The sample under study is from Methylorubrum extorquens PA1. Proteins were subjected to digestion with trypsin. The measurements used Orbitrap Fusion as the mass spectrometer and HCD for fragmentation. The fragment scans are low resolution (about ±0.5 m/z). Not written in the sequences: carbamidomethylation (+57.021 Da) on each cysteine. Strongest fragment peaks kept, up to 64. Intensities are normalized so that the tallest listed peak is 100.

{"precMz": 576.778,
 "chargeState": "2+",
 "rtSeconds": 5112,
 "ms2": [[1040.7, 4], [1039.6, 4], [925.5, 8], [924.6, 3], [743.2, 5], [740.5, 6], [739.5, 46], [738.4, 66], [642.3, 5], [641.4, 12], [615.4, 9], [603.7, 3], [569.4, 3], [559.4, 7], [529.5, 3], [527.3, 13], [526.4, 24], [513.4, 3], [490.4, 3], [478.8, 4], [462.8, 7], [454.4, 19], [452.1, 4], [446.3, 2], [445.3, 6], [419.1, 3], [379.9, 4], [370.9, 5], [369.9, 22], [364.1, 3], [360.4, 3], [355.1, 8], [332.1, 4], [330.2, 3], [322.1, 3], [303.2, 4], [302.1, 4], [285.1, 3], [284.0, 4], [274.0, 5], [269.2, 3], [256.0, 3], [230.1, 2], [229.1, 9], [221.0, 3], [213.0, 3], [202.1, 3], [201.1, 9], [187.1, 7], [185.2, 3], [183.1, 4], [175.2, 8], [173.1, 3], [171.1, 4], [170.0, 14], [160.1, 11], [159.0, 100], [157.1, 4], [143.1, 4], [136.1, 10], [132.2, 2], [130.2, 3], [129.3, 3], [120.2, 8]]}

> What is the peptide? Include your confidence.
IDWPDGFFR, probability 0.99

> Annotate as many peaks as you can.
120.2: immonium F, 159.0: immonium W, 175.2: y1, 201.1: a2, 229.1: b2, 322.1: y2, 369.9: y6^2+, 462.8: y7^2+, 526.4: y4, 641.4: y5, 642.3: y5 iso1, 738.4: y6, 924.6: y7, 1039.6: y8

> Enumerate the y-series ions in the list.
y1, y2, y4, y5, y6, y7 and y8.

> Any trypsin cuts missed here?
The peptide contains none.

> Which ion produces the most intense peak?
The signal at m/z 159.0 corresponds to immonium W, namely the immonium ion of tryptophan.